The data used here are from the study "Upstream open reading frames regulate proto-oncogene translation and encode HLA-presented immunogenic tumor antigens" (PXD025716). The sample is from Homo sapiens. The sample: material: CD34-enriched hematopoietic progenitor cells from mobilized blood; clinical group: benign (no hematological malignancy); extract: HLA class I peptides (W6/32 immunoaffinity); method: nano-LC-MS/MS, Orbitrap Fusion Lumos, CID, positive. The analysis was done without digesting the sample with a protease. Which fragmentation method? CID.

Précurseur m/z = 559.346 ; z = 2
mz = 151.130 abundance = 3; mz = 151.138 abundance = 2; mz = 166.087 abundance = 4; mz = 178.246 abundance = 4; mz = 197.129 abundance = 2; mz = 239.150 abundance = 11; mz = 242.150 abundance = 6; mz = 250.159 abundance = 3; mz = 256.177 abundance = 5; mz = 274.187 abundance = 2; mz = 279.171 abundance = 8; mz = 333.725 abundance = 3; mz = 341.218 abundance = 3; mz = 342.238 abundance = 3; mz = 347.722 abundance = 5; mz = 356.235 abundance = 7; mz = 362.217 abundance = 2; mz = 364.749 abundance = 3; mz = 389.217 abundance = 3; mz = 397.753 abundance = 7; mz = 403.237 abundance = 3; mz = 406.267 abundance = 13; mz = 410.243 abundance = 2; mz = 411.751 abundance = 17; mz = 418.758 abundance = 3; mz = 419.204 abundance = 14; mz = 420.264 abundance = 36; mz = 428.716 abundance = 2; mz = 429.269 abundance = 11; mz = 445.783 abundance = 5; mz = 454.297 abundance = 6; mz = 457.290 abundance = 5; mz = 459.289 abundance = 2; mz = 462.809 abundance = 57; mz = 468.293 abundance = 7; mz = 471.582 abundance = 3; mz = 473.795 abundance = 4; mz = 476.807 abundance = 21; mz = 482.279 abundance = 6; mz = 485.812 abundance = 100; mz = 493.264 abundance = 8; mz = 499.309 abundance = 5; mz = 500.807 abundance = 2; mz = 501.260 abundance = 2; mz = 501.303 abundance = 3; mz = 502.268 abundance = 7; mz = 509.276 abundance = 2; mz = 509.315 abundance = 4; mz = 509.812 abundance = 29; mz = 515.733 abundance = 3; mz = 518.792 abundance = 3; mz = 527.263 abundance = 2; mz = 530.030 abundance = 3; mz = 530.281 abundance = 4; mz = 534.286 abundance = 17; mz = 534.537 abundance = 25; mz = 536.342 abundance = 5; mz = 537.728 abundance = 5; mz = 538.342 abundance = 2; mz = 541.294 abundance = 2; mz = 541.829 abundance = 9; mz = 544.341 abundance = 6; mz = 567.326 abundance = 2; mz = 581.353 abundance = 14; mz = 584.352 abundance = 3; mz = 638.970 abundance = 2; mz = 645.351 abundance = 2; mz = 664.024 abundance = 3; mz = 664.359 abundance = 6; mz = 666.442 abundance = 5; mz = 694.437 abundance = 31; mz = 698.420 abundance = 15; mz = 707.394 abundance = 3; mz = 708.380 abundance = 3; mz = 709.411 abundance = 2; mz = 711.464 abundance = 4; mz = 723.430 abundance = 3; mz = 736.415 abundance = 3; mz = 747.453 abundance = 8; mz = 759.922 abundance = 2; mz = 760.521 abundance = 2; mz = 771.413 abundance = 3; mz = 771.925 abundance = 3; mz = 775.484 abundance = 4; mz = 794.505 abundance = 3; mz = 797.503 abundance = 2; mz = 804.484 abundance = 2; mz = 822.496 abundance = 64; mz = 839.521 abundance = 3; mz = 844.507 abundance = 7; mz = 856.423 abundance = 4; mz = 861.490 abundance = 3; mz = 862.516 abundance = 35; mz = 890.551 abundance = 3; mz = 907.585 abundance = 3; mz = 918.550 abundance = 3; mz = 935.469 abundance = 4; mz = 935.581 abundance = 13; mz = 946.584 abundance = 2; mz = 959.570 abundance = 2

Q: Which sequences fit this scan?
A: VRSRVLQLF [0.99]

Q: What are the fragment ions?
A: y1 at 166.087; b2-NH3 at 239.150; int. LQ at 242.150; b4^2 at 250.159; b2 at 256.177; y2 at 279.171; int. VLQ at 341.218; b6-NH3^2 at 347.722; b6^2 at 356.235; y3-H2O at 389.217; b7-NH3^2 at 411.751; b7^2 at 420.264; b8-NH3^2 at 468.293; b8^2 at 476.807; b4-NH3 at 482.279; b4 at 499.309; y8-H2O^2 at 500.807; y8-NH3^2 at 501.303; y8^2 at 509.812; b5-NH3 at 581.353; b6-NH3 at 694.437; b6 at 711.464; y6 at 775.484; b7-NH3 at 822.496; b7 at 839.521; y7-H2O at 844.507; y7 at 862.516; b8-NH3 at 935.581